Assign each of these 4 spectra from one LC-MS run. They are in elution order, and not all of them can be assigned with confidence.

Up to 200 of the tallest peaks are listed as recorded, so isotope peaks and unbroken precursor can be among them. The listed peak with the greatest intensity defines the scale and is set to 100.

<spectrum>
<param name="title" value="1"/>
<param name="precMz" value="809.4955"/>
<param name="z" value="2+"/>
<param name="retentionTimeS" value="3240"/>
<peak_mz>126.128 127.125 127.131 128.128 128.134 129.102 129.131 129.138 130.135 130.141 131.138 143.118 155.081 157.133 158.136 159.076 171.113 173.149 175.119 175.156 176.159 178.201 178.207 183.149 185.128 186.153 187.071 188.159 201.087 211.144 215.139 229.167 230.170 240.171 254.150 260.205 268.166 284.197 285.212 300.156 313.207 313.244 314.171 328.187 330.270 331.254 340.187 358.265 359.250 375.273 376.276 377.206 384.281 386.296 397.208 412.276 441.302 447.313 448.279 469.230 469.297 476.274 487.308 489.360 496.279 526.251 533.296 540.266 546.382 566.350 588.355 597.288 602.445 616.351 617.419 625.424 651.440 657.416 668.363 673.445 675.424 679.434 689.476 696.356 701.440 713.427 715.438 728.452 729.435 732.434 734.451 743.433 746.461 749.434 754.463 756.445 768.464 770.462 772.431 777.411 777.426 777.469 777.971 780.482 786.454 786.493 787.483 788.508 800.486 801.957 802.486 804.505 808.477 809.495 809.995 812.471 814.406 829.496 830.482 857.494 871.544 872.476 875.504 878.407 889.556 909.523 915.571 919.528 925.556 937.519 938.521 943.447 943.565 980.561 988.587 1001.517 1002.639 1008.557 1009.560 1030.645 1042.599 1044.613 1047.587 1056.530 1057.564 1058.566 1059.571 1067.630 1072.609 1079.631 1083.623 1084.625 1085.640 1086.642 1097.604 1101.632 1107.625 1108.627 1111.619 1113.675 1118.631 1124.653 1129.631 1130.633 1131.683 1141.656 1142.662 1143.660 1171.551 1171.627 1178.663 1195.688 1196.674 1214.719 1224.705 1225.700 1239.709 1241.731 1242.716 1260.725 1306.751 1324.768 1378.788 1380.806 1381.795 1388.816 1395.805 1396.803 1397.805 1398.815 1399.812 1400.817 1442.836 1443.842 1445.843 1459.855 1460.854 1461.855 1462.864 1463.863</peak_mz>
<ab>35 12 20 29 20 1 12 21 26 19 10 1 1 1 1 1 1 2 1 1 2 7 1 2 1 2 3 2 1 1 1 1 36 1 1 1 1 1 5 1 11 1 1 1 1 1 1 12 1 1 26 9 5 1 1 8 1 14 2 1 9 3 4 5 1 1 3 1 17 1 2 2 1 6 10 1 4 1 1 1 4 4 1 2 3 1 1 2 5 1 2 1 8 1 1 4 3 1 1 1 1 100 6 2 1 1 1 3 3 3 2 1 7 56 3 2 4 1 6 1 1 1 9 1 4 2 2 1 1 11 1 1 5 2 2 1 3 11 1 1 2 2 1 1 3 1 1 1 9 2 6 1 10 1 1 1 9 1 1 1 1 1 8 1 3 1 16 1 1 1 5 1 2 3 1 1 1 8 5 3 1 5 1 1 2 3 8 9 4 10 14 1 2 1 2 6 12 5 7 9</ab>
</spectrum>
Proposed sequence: K[TMT6plex]EELTLEGIK[TMT6plex] (likely, 80%); else [TMT6plex]-KEELTLEGIK[TMT6plex] (long shot, 15%)
Too few site-determining ions to place the modification firmly.
Annotation for the first candidate:
tag reporter: 126.128
tag reporter: 127.125
tag reporter: 127.131
tag reporter: 128.128
tag reporter: 128.134
tag reporter: 129.131
tag reporter: 129.138
tag reporter: 130.135
tag reporter: 130.141
tag reporter: 131.138
tag ion: 230.170
int(LEG): 300.156
a1: 330.270
y1-H2O: 358.265
y1-NH3: 359.250
y1: 376.276
b2-H2O: 469.297
b2: 487.308
y2: 489.360
y3: 546.382
y8++: 566.350
a3: 588.355
b3: 616.351
y4-H2O: 657.416
y4: 675.424
a4: 701.440
b4: 729.435
y5: 788.508
prec-H2O++: 800.486
a5: 802.486
prec++: 809.495
prec++ iso1: 809.995
b5-H2O: 812.471
b5: 830.482
y6-H2O: 871.544
y6: 889.556
a6: 915.571
b6-H2O: 925.556
b6: 943.565
y7: 1002.639
a7: 1044.613
b7: 1072.609
a8: 1101.632
b8-H2O: 1111.619
y8-H2O: 1113.675
b8: 1129.631
b8 iso1: 1130.633
y8: 1131.683
a9: 1214.719
b9-H2O: 1224.705
b9-H2O iso1: 1225.700
b9: 1242.716
y9: 1260.725

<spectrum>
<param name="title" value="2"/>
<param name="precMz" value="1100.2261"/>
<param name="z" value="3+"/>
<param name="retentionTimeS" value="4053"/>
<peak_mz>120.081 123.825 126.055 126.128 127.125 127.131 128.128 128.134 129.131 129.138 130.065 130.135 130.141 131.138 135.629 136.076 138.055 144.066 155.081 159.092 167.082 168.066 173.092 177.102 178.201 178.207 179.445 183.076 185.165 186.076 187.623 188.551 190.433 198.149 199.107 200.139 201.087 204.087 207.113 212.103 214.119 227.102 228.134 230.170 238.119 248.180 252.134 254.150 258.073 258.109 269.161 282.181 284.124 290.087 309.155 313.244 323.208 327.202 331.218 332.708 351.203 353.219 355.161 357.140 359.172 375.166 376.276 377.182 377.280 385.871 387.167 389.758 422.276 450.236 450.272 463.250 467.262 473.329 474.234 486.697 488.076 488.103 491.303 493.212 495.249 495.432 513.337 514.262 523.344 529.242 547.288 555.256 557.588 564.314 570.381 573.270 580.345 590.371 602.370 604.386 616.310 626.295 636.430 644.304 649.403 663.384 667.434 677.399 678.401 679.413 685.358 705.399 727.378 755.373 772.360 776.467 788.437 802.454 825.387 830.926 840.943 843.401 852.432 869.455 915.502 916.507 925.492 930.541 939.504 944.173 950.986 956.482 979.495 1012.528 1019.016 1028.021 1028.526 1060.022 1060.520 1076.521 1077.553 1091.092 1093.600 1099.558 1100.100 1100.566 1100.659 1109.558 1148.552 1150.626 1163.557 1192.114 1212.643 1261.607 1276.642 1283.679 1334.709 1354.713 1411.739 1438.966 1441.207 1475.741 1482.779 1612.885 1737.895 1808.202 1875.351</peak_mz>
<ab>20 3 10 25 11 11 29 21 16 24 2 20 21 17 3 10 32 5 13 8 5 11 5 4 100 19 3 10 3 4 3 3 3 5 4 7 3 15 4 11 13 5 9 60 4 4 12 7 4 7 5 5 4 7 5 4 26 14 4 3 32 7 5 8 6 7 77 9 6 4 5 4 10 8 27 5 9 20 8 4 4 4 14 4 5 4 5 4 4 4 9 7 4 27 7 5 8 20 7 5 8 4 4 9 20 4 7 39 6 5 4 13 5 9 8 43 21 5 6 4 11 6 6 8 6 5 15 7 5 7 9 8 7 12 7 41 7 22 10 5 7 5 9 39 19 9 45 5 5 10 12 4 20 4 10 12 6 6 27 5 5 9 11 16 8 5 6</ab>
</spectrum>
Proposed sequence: EAGFPPGVVNIVPGYGPTAGAAISSHM[Oxidation]DVDK[TMT6plex] (near certain, 98%)
Annotation:
imm F: 120.081
tag reporter: 126.128
tag reporter: 127.125
tag reporter: 127.131
tag reporter: 128.128
tag reporter: 128.134
tag reporter: 129.131
tag reporter: 129.138
tag reporter: 130.135
tag reporter: 130.141
tag reporter: 131.138
imm Y: 136.076
a2: 173.092
b2-H2O: 183.076
b2: 201.087
tag ion: 230.170
b3: 258.109
y1: 376.276
y1 iso1: 377.280
b4-H2O: 387.167
y6-CH4SO++: 463.250
y2: 491.303
y6++: 495.249
y3: 590.371
y4: 705.399
a8: 727.378
b8: 755.373
y5-CH4SO: 788.437
y5: 852.432
y6-CH4SO: 925.492
y7-CH4SO: 1012.528
y19-CH4SO++: 1028.021
y19-CH4SO++ iso1: 1028.526
y19++: 1060.022
y19++ iso1: 1060.520
y7: 1076.521
y20-CH4SO++: 1077.553
y8-CH4SO: 1099.558
y8-CH4SO iso1: 1100.566
y20++: 1109.558
y8: 1163.557
y9-CH4SO: 1212.643
y9: 1276.642
y10-CH4SO: 1283.679
b14: 1334.709
y11-CH4SO: 1354.713
y12-CH4SO: 1411.739
y12: 1475.741
y13-CH4SO: 1482.779
y16-CH4SO: 1737.895

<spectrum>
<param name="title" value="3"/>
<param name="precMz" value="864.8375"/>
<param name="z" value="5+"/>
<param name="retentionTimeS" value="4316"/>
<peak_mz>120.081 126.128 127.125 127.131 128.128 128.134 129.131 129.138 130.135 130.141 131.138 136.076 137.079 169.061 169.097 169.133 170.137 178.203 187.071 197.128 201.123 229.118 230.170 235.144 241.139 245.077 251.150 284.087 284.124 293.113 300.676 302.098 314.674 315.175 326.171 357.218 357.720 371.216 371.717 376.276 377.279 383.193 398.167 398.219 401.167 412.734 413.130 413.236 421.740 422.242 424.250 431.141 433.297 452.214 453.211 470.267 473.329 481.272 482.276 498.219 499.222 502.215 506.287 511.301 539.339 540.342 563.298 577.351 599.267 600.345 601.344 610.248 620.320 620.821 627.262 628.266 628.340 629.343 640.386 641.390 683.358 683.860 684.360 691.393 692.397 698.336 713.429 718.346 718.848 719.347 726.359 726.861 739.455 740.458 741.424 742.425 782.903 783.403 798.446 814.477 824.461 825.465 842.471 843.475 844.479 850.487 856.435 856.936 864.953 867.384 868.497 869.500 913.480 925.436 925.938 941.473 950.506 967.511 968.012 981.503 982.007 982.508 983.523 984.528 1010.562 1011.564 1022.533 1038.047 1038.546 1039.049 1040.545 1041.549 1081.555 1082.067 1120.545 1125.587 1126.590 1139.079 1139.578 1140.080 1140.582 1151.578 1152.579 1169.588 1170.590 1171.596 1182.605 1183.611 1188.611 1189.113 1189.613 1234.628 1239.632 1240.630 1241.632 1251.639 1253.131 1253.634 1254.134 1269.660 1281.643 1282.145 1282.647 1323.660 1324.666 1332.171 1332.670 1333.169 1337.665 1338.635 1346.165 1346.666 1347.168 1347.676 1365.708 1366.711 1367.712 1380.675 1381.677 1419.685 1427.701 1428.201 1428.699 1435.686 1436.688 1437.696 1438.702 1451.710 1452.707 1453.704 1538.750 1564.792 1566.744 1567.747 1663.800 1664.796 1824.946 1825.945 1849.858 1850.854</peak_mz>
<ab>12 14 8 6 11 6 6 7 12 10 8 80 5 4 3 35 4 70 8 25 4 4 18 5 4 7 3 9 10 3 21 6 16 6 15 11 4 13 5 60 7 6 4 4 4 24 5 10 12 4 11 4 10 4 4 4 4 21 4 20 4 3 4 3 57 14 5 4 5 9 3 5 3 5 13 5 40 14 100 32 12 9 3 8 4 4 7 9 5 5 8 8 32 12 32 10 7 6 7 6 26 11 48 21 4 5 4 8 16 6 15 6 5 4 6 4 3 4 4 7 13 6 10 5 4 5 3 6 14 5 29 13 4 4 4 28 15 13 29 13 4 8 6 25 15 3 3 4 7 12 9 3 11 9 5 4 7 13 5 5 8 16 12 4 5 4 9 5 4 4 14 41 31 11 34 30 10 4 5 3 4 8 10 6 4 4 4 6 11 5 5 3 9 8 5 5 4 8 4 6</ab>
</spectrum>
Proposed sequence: [TMT6plex]-GHGFITPADGGPDIFLHISDVEGEYVPVEGDEVTYK[TMT6plex] via the M+2 peak (near certain, 99%)
Annotation:
imm F: 120.081
tag reporter: 126.128
tag reporter: 127.125
tag reporter: 127.131
tag reporter: 128.128
tag reporter: 128.134
tag reporter: 129.131
tag reporter: 129.138
tag reporter: 130.135
tag reporter: 130.141
tag reporter: 131.138
imm Y: 136.076
imm Y iso1: 137.079
int(PA): 169.097
int(VP-CO): 169.133
int(VP-CO) iso1: 170.137
int(AD): 187.071
int(VP): 197.128
int(IS): 201.123
int(DI): 229.118
tag ion: 230.170
b3++: 241.139
int(DE): 245.077
int(LH): 251.150
int(EGD-H2O): 284.087
int(PAD): 284.124
int(EY): 293.113
int(EGD): 302.098
b4++: 314.674
b4++ iso1: 315.175
int(PDI): 326.171
b5++: 371.216
b5++ iso1: 371.717
y1: 376.276
y1 iso1: 377.279
int(GPDI): 383.193
int(PADGG): 398.167
int(FLH): 398.219
int(DVEG): 401.167
b6-H2O++: 412.734
b6-H2O++ iso1: 413.236
b6++: 421.740
b6++ iso1: 422.242
b2: 424.250
int(EGDE): 431.141
int(HISD): 453.211
b7++: 470.267
b3: 481.272
b3 iso1: 482.276
int(PVEGD): 498.219
int(PVEGD) iso1: 499.222
int(IFLH): 511.301
y2: 539.339
y2 iso1: 540.342
b9++: 563.298
a4: 600.345
a4 iso1: 601.344
b11++: 620.320
b11++ iso1: 620.821
int(PVEGDE): 627.262
int(PVEGDE) iso1: 628.266
b4: 628.340
b4 iso1: 629.343
y3: 640.386
y3 iso1: 641.390
y10++: 683.358
y10++ iso1: 683.860
y10++ iso2: 684.360
a5: 713.429
b13++: 726.359
b13++ iso1: 726.861
y4: 739.455
y4 iso1: 740.458
b5: 741.424
b5 iso1: 742.425
b14++: 782.903
b14++ iso1: 783.403
a6: 814.477
b6-H2O: 824.461
b6-H2O iso1: 825.465
b6: 842.471
b6 iso1: 843.475
b6 iso2: 844.479
y5-H2O: 850.487
b15++: 856.435
b15++ iso1: 856.936
y5: 868.497
y5 iso1: 869.500
b17++: 981.503
b17++ iso1: 982.007
b17++ iso2: 982.508
y6: 983.523
y6 iso1: 984.528
b8: 1010.562
b8 iso1: 1011.564
y7-H2O: 1022.533
b18++: 1038.047
b18++ iso1: 1038.546
b18++ iso2: 1039.049
y7: 1040.545
y7 iso1: 1041.549
b19++: 1081.555
b9: 1125.587
b9 iso1: 1126.590
b20++: 1139.079
b20++ iso1: 1139.578
b20++ iso2: 1140.080
b20++ iso3: 1140.582
y8-H2O: 1151.578
y8-H2O iso1: 1152.579
y8: 1169.588
y8 iso1: 1170.590
y8 iso2: 1171.596
b10: 1182.605
b10 iso1: 1183.611
b21++: 1188.611
b21++ iso1: 1189.113
b21++ iso2: 1189.613
b11: 1239.632
b11 iso1: 1240.630
b11 iso2: 1241.632
y9-NH3: 1251.639
b22++: 1253.131
b22++ iso1: 1253.634
b22++ iso2: 1254.134
b23++: 1281.643
b23++ iso1: 1282.145
b23++ iso2: 1282.647
b24++: 1346.165
b24++ iso1: 1346.666
b24++ iso2: 1347.168
b24++ iso3: 1347.676
y10: 1365.708
y10 iso1: 1366.711
y10 iso2: 1367.712
b25++: 1427.701
b25++ iso1: 1428.201
b25++ iso2: 1428.699
b13: 1451.710
b13 iso1: 1452.707
b13 iso2: 1453.704
b14: 1564.792
b16: 1824.946
b16 iso1: 1825.945

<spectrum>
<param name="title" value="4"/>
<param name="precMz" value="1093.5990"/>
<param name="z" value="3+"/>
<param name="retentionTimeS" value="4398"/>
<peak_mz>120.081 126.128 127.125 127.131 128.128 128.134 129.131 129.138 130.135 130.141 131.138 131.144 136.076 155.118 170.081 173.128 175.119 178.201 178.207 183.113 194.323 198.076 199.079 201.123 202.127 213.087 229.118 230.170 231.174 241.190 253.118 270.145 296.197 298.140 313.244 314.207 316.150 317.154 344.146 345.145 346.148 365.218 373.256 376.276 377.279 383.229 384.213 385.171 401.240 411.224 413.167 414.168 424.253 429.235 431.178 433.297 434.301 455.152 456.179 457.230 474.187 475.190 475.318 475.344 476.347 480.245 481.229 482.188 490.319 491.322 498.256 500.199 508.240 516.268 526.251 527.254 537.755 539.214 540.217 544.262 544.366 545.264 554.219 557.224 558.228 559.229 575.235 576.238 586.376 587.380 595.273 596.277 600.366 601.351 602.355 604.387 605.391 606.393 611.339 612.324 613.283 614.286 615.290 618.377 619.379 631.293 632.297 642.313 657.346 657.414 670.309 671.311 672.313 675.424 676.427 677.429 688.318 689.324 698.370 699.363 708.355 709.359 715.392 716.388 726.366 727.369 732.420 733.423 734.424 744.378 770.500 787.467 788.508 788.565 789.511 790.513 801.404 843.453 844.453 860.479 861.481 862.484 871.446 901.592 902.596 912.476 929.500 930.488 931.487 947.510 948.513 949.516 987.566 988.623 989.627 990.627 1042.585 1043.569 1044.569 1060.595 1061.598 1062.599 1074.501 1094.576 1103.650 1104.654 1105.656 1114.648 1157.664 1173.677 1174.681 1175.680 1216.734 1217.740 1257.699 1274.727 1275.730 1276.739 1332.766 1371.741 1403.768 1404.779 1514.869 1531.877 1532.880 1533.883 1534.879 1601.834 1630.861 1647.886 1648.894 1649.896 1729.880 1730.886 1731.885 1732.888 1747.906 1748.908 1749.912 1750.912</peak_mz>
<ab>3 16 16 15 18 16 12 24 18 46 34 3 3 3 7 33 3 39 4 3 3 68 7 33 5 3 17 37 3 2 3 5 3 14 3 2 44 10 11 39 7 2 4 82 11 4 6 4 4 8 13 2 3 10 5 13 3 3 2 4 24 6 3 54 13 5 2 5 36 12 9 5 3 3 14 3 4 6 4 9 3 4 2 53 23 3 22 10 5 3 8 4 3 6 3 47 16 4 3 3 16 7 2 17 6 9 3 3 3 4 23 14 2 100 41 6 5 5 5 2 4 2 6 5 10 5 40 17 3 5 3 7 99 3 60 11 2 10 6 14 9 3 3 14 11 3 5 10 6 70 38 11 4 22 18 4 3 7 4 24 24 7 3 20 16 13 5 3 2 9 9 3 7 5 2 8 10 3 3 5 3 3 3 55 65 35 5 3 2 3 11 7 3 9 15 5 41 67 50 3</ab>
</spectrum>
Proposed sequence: [TMT6plex]-VSDTSVVLSMDNNRSLDLDSIIAEVK[TMT6plex] (very likely, 90%)
Annotation:
tag reporter: 126.128
tag reporter: 127.125
tag reporter: 127.131
tag reporter: 128.128
tag reporter: 128.134
tag reporter: 129.131
tag reporter: 129.138
tag reporter: 130.135
tag reporter: 130.141
tag reporter: 131.138
tag reporter: 131.144
tag ion: 230.170
tag ion iso1: 231.174
int(SII-H2O): 296.197
int(SLD-H2O): 298.140
int(SII): 314.207
int(SLD): 316.150
int(SLD) iso1: 317.154
int(DLD): 344.146
y1: 376.276
y1 iso1: 377.279
int(SLDL): 429.235
int(DLDS): 431.178
int(LDLD): 457.230
y2: 475.344
y2 iso1: 476.347
y3-H2O: 586.376
y3-H2O iso1: 587.380
y3: 604.387
y3 iso1: 605.391
y3 iso2: 606.393
y4-H2O: 657.414
y4: 675.424
y4 iso1: 676.427
y4 iso2: 677.429
y5-H2O: 770.500
y5: 788.508
y5 iso1: 789.511
y5 iso2: 790.513
y6: 901.592
y6 iso1: 902.596
y7: 988.623
y7 iso1: 989.627
y7 iso2: 990.627
y8: 1103.650
y8 iso1: 1104.654
y8 iso2: 1105.656
y9: 1216.734
y9 iso1: 1217.740
y12: 1531.877
y12 iso1: 1532.880
y12 iso2: 1533.883
y12 iso3: 1534.879
b14-H2O: 1729.880

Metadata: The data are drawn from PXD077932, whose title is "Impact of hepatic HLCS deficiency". Origin (species): Mus musculus. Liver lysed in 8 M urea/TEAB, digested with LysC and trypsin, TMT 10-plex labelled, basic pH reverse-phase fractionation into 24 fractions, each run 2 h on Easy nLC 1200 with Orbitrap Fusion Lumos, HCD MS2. Conditions of this sample: run type: fraction series; material: liver; genotype: Hlcs floxed; time: 24 h fasted; tmt mix: eGFP-injected control and iCre-injected Hlcs liver knockout; fraction: 13. The protein sample was treated with trypsin for digestion. Acquisition: HCD on Orbitrap Fusion Lumos.